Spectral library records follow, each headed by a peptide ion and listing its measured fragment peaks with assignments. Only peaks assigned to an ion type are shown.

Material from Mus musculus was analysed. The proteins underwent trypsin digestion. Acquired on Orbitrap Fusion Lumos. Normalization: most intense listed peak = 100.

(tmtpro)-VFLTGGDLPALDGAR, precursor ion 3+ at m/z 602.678
120.081 <24.7%> imm F; 141.103 <21.9%> internal-PA-CO; 169.099 <24.0%> internal-PA; 175.120 <29.3%> y1; 303.178 <72.3%> y3
305.215 <20.4%> intact tag; 331.127 <10.3%> internal-TGGD; 350.194 <9.2%> y7++; 376.292 <16.4%> a1; 404.286 <63.9%> b1
531.293 <15.4%> y5; 551.354 <77.1%> b2; 664.442 <43.7%> b3; 699.380 <100.0%> y7; 765.480 <10.4%> b4
812.463 <12.6%> y8; 994.554 <30.8%> b7
Conf.: 0.99

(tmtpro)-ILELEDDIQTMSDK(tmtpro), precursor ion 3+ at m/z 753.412
101.071 <11.2%> imm Q; 102.055 <13.9%> imm E; 104.054 <6.7%> imm M; 203.068 <2.6%> internal-SD; 212.104 <10.2%> internal-QT-H2O
215.141 <4.6%> internal-LE-CO; 227.068 <5.3%> internal-ED-H2O; 230.115 <5.0%> internal-QT; 242.152 <3.8%> internal-IQ; 243.134 <11.4%> internal-LE
245.078 <2.2%> internal-ED; 305.214 <13.7%> intact tag; 342.095 <6.3%> internal-EDD-H2O; 358.163 <5.0%> internal-LED; 360.106 <5.1%> internal-EDD
390.306 <8.0%> a1; 418.300 <34.5%> b1; 451.321 <28.8%> y1; 473.193 <4.3%> internal-LEDD; 531.384 <29.8%> b2
566.348 <25.7%> y2; 632.431 <4.7%> a3; 635.371 <4.4%> y3-H2O; 653.381 <57.6%> y3; 660.428 <100.0%> b3
773.513 <42.4%> b4; 784.419 <18.3%> y4; 885.471 <18.1%> y5; 902.553 <14.4%> b5; 996.504 <4.2%> y6-NH3
1013.533 <3.1%> y6; 1017.585 <10.5%> b6; 1114.597 <3.4%> b7-H2O; 1132.611 <70.8%> b7; 1245.691 <6.1%> b8
Conf.: 0.99

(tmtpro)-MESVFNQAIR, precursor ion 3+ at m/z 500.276
101.072 <8.7%> imm Q; 102.056 <7.0%> imm E; 120.081 <100.0%> imm F; 158.093 <6.0%> y1-NH3; 175.120 <24.2%> y1
243.111 <6.5%> internal-NQ; 262.122 <3.9%> internal-FN; 271.179 <3.8%> y2-NH3; 288.204 <15.7%> y2; 305.216 <14.9%> intact tag
314.146 <5.3%> internal-NQA; 359.244 <9.7%> y3; 390.180 <3.2%> internal-FNQ; 408.263 <6.3%> a1; 436.258 <36.2%> b1
470.276 <7.2%> y4-NH3; 487.302 <11.4%> y4; 537.308 <3.9%> a2; 565.298 <29.9%> b2; 584.318 <7.0%> y5-NH3
601.344 <33.4%> y5; 624.340 <9.3%> a3; 634.322 <24.7%> b3-H2O; 652.330 <39.9%> b3; 723.410 <9.5%> a4
731.389 <7.7%> y6-NH3; 733.383 <5.2%> b4-H2O; 748.410 <27.1%> y6; 751.398 <12.7%> b4; 898.478 <3.4%> b5
934.514 <3.1%> y8
Conf.: 0.99

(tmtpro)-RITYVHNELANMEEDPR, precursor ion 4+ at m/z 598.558
102.056 <8.6%> imm E; 104.053 <3.2%> imm M; 110.072 <39.4%> imm H; 136.077 <4.1%> imm Y; 158.093 <3.7%> y1-NH3
175.120 <19.5%> y1; 255.147 <8.1%> y2-NH3; 272.173 <100.0%> y2; 305.215 <5.2%> intact tag; 358.888 <4.9%> b6+++
396.899 <24.4%> b7+++; 419.763 <4.8%> b4++; 439.915 <27.5%> b8+++; 469.294 <19.2%> b5++; 537.827 <35.8%> b6++
594.846 <18.6%> b7++; 650.849 <4.2%> b8-NH3++; 659.368 <21.3%> b8++; 715.907 <6.0%> b9++; 751.429 <4.1%> b10++
808.454 <2.9%> b11++; 838.524 <2.7%> b4; 890.364 <4.6%> y7; 909.594 <4.3%> a5; 920.541 <3.1%> b5-NH3
937.587 <8.4%> b5; 961.414 <4.0%> y8
Conf.: 0.98